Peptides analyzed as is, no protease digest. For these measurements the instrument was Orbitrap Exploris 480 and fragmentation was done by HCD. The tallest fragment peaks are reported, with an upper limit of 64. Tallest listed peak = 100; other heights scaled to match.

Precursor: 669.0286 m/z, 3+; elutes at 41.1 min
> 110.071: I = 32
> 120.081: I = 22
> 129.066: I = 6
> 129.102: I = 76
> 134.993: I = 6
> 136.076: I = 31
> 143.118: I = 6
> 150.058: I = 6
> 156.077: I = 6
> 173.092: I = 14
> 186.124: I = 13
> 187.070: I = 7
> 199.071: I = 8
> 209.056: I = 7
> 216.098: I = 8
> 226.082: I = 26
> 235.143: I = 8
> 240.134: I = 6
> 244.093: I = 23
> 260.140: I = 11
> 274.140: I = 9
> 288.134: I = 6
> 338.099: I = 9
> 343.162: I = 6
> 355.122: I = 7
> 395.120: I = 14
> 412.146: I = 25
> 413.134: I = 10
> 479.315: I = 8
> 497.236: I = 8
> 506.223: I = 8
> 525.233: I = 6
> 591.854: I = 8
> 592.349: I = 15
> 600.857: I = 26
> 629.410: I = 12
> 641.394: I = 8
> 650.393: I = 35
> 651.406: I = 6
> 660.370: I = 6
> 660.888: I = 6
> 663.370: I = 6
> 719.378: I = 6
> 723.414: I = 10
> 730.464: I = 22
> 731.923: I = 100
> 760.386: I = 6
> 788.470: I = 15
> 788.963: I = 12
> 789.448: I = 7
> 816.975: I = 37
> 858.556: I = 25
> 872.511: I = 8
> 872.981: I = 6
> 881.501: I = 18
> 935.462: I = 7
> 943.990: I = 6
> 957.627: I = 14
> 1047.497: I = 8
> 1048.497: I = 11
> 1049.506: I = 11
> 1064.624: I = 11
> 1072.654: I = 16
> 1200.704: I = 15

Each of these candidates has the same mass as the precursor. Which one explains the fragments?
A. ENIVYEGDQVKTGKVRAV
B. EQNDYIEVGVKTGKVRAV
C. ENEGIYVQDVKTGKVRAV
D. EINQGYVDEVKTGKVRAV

Best fit: C

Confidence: 99%
Identified fragments:
- 629.410: y6
- 730.464: y7
- 858.556: y8
- 957.627: y9
- 479.315: y9²⁺
- 1072.654: y10
- 1200.704: y11
- 600.857: y11²⁺
- 650.393: y12²⁺
- 731.923: y13²⁺
- 788.470: y14²⁺
- 816.975: y15²⁺
- 881.501: y16²⁺
- 244.093: b2
- 591.854: y11-H2O²⁺
- 592.349: y11-NH3²⁺
- 641.394: y12-H2O²⁺
- 723.414: y13-NH3²⁺
- 872.981: y16-NH3²⁺
- 226.082: b2-H2O
- 355.122: b3-H2O
- 412.146: b4-H2O
- 413.134: b4-NH3
- 525.233: b5-H2O
- 216.098: a2
- 186.124: GK internal
- 343.162: VQD internal
- 506.223: YVQD internal
- 136.076: immonium Y